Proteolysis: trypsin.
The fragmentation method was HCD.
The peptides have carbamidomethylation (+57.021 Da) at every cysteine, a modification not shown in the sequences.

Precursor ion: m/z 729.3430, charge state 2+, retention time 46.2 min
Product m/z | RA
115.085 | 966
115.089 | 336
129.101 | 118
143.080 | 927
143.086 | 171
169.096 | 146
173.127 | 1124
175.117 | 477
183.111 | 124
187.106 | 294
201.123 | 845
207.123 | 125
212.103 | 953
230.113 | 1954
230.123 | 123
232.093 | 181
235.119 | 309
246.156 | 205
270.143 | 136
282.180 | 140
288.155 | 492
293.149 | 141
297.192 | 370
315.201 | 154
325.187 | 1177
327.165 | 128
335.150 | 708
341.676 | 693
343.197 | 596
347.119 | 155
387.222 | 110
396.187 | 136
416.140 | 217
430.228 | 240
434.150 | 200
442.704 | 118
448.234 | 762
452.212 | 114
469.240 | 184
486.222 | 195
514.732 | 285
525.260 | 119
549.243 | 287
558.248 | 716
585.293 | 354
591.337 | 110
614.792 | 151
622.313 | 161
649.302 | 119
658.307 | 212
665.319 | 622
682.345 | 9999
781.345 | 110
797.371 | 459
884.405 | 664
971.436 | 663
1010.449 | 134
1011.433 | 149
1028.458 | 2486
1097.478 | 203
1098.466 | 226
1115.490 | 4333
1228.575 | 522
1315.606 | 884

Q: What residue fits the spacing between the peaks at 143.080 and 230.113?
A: Between the peaks lies a gap of 87.033, matching serine (S), for which the residue mass is 87.032.

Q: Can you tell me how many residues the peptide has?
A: Number of residues: 13.

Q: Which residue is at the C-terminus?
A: Arginine, symbol R.

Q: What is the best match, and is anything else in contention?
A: [+43.0058]-VSLSGSSDPHLCR
Estimated probability: 0.99

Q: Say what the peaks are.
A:
- a1+, 115.085
- b1+, 143.080
- internal-SL-CO, 173.127
- y1+, 175.117
- internal-SL-H2O, 183.111
- internal-SL, 201.123
- internal-PH-CO, 207.123
- b2-H2O+, 212.103
- b2+, 230.113
- internal-SGS, 232.093
- internal-PH, 235.119
- internal-SLS-H2O, 270.143
- internal-SLS, 288.155
- a3+, 315.201
- b3-H2O+, 325.187
- y2+, 335.150
- b3+, 343.197
- internal-GSSD, 347.119
- b4+, 430.228
- y7++, 442.704
- y3+, 448.234
- b5-H2O+, 469.240
- y8++, 486.222
- y9++, 514.732
- y10-H2O++, 549.243
- y10++, 558.248
- y4+, 585.293
- y11++, 614.792
- y12-H2O++, 649.302
- y12++, 658.307
- y5-NH3+, 665.319
- y5+, 682.345
- y6+, 797.371
- y7+, 884.405
- y8+, 971.436
- b10+, 1010.449
- y9-NH3+, 1011.433
- y9+, 1028.458
- y10-H2O+, 1097.478
- y10-NH3+, 1098.466
- y10+, 1115.490
- y11+, 1228.575
- y12+, 1315.606